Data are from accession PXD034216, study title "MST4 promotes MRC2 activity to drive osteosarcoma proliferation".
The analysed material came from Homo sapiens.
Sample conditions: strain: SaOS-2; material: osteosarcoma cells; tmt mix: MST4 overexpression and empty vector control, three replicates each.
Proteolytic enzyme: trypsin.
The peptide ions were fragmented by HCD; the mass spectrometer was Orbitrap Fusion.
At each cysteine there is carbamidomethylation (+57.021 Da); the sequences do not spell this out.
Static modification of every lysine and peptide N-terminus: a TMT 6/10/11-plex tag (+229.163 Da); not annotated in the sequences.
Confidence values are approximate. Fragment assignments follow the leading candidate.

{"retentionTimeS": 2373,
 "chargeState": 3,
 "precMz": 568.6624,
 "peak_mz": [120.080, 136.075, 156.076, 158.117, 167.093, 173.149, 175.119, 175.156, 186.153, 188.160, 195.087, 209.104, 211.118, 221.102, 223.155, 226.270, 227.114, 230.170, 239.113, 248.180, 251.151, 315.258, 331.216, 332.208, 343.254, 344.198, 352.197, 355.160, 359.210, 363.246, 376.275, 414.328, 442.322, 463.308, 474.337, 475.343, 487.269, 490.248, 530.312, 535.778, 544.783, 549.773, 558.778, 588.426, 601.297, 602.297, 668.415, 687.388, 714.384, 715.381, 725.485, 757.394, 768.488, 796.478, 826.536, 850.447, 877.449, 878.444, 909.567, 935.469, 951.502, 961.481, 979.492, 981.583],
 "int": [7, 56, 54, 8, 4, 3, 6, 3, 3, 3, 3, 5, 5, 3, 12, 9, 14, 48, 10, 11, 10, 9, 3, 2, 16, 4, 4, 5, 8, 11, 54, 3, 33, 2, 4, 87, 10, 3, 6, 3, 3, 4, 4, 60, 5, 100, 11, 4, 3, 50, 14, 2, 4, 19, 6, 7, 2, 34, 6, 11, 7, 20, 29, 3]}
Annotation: 136.075 (Imm-Y), 211.118 (internal TH-CO), 221.102 (internal TH-H2O), 223.155 (internal HL-CO), 230.170 (tag ion), 239.113 (internal TH), 251.151 (internal HL), 331.216 (a(1)), 352.197 (internal THL), 359.210 (b(1)), 363.246 (y(4)^2), 376.275 (y(1)), 475.343 (y(2)), 487.269 (b(2)), 549.773 (b(7)-H2O^2), 558.778 (b(7)^2), 588.426 (y(3)), 602.297 (b(3)), 687.388 (a(4)), 715.381 (b(4)), 725.485 (y(4)), 826.536 (y(5)), 850.447 (a(5)), 878.444 (b(5)), 951.502 (a(6)), 961.481 (b(6)-H2O), 979.492 (b(6))
First choice: EQDIYTHLVK, 99%
Formula: C72[13C]8H128N16[15N]2O22; Matched intensity: 70%; Cleavages seen: 9 of 9; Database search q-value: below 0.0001; Source protein: CDK5 regulatory subunit-associated protein 2 (CDK5RAP2, Q96SN8); Protein positions: 560-569; Taxon: Homo sapiens; Precursor neutral mass: 1702.965 Da